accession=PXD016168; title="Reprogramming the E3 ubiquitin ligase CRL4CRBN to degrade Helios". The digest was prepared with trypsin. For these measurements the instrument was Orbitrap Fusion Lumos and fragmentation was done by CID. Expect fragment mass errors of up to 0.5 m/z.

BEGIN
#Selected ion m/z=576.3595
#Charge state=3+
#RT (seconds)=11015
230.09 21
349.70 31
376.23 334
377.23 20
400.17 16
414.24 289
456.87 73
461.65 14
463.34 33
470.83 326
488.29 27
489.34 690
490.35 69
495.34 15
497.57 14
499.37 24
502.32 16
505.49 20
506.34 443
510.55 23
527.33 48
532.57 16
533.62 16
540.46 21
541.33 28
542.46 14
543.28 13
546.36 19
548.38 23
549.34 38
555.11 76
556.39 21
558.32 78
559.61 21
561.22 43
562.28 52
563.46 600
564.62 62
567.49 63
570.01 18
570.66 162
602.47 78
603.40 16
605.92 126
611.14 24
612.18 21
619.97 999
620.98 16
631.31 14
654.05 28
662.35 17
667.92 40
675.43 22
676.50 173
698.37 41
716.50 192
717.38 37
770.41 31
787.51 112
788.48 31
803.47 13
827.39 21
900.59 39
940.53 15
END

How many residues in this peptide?
It has 11 residues.

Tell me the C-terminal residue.
Lysine, symbol K.

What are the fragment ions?
376.23 -> y1 +K(tmt), 489.34 -> y2 +I, 602.47 -> y3 +I, 716.50 -> y4 +N, 787.51 -> y5 +A, 900.59 -> y6 +I, 698.37 -> b4, 827.39 -> b5 +E, 940.53 -> b6 +I, 470.83 -> b6²⁺, 506.34 -> b7²⁺ +A, 563.46 -> b8²⁺ +N, 619.97 -> b9²⁺ +I, 676.50 -> b10²⁺ +I, 414.24 -> b2 or b5²⁺, 570.66 -> precursor-H2O³⁺, 377.23 -> y1 iso1, 490.35 -> y2 iso1, 603.40 -> y3 iso1, 717.38 -> y4 iso1, 788.48 -> y5 iso1

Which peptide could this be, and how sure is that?
(tmt)-ALFHEIANIIK(tmt)
Match confidence: firm

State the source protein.
DNA polymerase zeta catalytic subunit (REV3L, O60673), residues 2384 to 2394.

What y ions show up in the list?
y1, y2, y3, y4, y5 and y6.